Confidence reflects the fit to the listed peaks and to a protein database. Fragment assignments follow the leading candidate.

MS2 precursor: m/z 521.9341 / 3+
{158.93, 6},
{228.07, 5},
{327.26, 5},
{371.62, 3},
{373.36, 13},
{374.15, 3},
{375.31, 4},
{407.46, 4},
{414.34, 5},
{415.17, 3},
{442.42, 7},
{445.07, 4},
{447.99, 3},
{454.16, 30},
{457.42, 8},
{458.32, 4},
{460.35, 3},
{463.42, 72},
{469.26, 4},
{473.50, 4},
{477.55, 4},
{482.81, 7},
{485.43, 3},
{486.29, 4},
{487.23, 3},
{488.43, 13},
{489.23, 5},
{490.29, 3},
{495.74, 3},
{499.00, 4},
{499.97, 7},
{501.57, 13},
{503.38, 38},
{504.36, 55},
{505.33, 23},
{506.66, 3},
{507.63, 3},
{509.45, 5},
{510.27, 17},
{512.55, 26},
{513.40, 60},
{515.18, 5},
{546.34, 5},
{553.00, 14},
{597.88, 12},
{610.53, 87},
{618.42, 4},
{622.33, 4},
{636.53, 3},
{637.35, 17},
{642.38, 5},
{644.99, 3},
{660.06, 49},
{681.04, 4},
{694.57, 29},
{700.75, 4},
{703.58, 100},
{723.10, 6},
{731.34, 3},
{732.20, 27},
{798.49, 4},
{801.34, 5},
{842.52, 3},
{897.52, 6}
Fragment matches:
* 546.34 = y5
* 373.36 = y7++ +AK
* 553.00 = y10++ +ETE
* 610.53 = y11++ +D
* 660.06 = y12++ +V
* 703.58 = y13++ +S
* 732.20 = y14++ +G
* 158.93 = b2 +TG
* 460.35 = b5 +SVD
* 694.57 = y13-H2O++
* 228.07 = b3-H2O
* 488.43 = y9++ or y14+++
First choice: TGSVDETEAKSALQK
ID confidence: 99%
Calculated mass: 1562.7788 Da
Share of listed intensity explained: 39%
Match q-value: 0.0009
Neutral mass: 1562.780 Da

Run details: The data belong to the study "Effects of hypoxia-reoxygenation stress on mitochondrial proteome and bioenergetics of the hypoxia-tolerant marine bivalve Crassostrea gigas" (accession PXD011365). Species sampled: Magallana gigas. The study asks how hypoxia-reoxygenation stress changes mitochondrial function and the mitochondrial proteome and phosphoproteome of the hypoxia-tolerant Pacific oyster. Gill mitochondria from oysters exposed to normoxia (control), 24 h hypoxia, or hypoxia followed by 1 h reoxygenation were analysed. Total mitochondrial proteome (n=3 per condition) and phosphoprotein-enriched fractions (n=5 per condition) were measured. The sample: material: gill mitochondria. Proteins were digested with trypsin. Fragmentation used: CID. Expect fragment mass errors of up to 0.5 m/z.